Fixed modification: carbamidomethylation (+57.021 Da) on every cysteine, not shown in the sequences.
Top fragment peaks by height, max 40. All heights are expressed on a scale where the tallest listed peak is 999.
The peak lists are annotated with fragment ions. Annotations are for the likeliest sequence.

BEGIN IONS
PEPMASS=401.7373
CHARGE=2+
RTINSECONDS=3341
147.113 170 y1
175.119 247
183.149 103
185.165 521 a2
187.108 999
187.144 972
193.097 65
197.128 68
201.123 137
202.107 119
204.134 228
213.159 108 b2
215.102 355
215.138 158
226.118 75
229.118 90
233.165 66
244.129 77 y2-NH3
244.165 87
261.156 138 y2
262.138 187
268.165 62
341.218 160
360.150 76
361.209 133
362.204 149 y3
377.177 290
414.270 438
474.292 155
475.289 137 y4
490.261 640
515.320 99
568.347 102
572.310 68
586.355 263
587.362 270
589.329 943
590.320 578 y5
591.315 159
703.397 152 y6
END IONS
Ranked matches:
#1 VIDLTNK | 99%
Modifications: none
Chemical formula: C35H63N9O12
Precursor mass error: +0.5 ppm
Intensity explained: 21%
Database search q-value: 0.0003
Neutral mass: 801.460 Da

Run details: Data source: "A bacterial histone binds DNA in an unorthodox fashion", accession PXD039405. Recorded for this sample: organism: Bdellovibrio bacteriovorus; material: cells; extract: whole cell extract; method: Q Exactive, HCD, 120 min gradient. Proteins were digested with trypsin. The technique used to fragment the peptides was HCD.